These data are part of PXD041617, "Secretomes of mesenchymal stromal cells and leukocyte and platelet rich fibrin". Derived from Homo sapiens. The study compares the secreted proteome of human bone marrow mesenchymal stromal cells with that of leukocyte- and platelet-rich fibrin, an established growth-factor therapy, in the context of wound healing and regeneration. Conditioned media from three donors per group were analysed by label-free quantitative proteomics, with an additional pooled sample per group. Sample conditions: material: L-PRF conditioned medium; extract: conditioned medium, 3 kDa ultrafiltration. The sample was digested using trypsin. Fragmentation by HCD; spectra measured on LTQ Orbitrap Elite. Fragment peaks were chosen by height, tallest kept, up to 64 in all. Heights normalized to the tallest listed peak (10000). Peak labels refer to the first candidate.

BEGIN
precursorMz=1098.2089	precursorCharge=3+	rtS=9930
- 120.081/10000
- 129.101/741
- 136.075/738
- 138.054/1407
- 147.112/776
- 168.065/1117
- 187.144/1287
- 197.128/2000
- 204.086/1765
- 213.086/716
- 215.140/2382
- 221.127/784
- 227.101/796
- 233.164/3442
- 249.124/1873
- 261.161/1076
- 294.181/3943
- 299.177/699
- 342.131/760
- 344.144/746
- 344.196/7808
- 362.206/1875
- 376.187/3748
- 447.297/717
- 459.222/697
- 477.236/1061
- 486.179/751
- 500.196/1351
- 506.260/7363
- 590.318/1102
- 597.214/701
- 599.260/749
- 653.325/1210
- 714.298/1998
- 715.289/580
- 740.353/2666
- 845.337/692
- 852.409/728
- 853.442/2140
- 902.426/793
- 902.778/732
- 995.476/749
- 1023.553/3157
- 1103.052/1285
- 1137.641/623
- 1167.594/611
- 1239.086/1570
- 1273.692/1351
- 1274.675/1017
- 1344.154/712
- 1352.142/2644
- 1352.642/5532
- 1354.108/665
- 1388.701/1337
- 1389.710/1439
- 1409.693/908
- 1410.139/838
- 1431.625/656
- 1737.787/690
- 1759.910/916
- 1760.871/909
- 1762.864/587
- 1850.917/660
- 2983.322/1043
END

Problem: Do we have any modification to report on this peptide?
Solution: None.

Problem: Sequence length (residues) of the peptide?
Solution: Its length is 29 residues.

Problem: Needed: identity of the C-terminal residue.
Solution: K, lysine.

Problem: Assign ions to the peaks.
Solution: y1 (147.11), y2 (294.18), y4 (506.26), y5 (653.33), y6 (740.35), y7 (853.44), y9 (1023.55), y11 (1273.69), y12 (1388.70), y15 (1759.91), y22 2+ (1239.09), y24 2+ (1352.14), b2 (215.14), b3 (362.21), b5 (590.32), y1-H2O (129.10), b2-H2O (197.13), b3-H2O (344.20), a2 (187.14), internal-DP (213.09), internal-TF-CO (221.13), internal-PE (227.10), internal-FI-CO (233.16), internal-TF (249.12), internal-FI (261.16), internal-DPE (342.13), internal-EVD (344.14), internal-FID (376.19), internal-TFID (477.24), internal-PEGSE (500.20), F immonium (120.08), y24 2+ iso1 (1352.64), y12 iso1 (1389.71)

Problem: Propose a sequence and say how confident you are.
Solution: {"LTFIDPEGSEVDMVEEIDHIGIISFPDFK": "99%"}